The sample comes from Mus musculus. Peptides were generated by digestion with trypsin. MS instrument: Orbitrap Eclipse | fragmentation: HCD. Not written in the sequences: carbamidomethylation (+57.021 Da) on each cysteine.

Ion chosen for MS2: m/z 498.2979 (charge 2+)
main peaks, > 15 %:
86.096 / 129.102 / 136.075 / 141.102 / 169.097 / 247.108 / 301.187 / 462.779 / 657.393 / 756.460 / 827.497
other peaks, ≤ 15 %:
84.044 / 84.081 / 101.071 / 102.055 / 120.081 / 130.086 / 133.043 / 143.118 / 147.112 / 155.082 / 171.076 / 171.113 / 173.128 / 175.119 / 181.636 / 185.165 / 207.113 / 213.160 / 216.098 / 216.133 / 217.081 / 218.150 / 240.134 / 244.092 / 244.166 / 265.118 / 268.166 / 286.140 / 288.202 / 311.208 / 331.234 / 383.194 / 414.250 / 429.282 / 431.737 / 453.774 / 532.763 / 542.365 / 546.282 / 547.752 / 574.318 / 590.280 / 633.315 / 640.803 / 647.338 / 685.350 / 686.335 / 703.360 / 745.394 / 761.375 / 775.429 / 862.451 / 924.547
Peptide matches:
  APAVDIKGPK | 0.99
Modified residues: none; Elemental formula: C45H78N12O13; Explained intensity: 65%; Organism: Mus musculus; Stretches of unproven order: none
Assignments: 147.11 (y1), 244.17 (y2), 301.19 (y3), 429.28 (y4), 542.37 (y5), 657.39 (y6), 756.46 (y7), 827.50 (y8), 414.25 (y8(2+)), 924.55 (y9), 462.78 (y9(2+)), 169.10 (b2), 240.13 (b3), 129.10 (y1-H2O), 130.09 (y1-NH3), 453.77 (y9-H2O(2+)), 141.10 (a2), 143.12 (internal AV-CO), 155.08 (internal GP), 171.11 (internal AV), 268.17 (internal PAV), 286.14 (internal AVD), 383.19 (internal PAVD), 84.08 (K-NH3 immonium), 86.10 (L/I immonium)